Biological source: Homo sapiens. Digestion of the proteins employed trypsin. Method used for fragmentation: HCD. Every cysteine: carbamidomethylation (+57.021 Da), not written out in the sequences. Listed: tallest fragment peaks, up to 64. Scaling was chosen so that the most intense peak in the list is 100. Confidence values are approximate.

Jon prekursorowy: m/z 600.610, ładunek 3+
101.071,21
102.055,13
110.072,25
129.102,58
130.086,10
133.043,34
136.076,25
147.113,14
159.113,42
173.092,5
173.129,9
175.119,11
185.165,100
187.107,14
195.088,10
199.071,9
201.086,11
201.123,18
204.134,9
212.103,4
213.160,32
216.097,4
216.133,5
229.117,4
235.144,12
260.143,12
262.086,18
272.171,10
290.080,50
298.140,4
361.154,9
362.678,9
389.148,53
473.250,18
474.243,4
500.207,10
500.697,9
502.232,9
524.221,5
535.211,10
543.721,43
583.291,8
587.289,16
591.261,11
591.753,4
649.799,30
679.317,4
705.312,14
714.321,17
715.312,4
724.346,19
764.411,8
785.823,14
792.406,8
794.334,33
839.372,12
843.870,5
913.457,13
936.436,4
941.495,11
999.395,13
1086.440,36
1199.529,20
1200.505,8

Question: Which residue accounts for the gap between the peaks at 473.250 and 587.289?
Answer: Gap 114.039: asparagine (N), residue mass 114.043.

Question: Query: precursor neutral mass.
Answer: The value is 1798.808 Da, the product of (m/z − 1.00728) and 3.

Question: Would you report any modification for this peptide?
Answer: No, none to report.

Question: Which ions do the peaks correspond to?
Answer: 102.055 = Imm-E; 110.072 = Imm-H; 133.043 = Imm-C(cam); 173.129 = LS-CO internal; 175.119 = y1; 185.165 = a2; 201.123 = LS internal; 213.160 = b2; 229.117 = EV internal; 262.086 = CE-CO internal; 272.171 = y2; 290.080 = CE internal; 361.154 = LSC internal; 362.678 = y7++; 389.148 = VCE internal; 473.250 = y5; 500.207 = y9++; 502.232 = b4; 535.211 = y10-NH3++; 543.721 = y10++; 583.291 = b5-H2O; 587.289 = y6; 591.261 = y11-H2O++; 591.753 = y11-NH3++; 649.799 = y12++; 705.312 = y13-H2O++; 714.321 = y13++; 724.346 = y7; 785.823 = y14-NH3++; 794.334 = y14++; 839.372 = y8; 843.870 = y15++; 999.395 = y9; 1086.440 = y10; 1199.529 = y11

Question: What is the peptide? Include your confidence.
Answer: IVCEVLSCDHNGGSPR
Confidence: confident